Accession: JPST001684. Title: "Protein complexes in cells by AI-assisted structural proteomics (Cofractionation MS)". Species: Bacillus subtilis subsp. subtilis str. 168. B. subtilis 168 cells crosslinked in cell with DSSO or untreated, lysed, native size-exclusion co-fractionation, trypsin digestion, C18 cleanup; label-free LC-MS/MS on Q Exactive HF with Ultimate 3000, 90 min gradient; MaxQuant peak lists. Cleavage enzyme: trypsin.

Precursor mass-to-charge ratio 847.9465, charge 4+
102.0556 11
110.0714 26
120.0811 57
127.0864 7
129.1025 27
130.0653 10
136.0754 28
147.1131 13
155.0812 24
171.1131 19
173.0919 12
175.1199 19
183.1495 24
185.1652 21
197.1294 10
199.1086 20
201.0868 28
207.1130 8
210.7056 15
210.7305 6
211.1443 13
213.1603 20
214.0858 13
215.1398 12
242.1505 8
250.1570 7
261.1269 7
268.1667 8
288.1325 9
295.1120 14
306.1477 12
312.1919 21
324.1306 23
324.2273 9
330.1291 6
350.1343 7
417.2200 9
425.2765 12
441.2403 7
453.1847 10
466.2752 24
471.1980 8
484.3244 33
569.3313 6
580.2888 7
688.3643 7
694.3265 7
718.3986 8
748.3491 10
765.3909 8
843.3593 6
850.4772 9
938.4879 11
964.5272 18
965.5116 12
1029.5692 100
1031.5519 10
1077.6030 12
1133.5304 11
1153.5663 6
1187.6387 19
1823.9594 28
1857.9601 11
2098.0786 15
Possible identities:
1. EGHFLYIDEINMAKPETLPILNGVLDYRK (probable, 90%)
Mods: none; Chemical formula: C155H242N38O45S; Precursor mass error: +0.9 ppm; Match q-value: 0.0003; Source protein: Uncharacterized protein YojN (yojN, O31850); Residues: 135-163; Precursor neutral mass: 3387.757 Da
Identified fragments:
a1 102.06
H immonium 110.07
F immonium 120.08
y1-H2O 129.10
Y immonium 136.08
y1 147.11
internal TLP 312.19
b3 324.13
internal LPI 324.23
internal TLPI 425.28
b4-H2O 453.18
y3 466.28
b4 471.20
y7 850.48
y8 964.53
y18++ 1029.57
y9 1077.60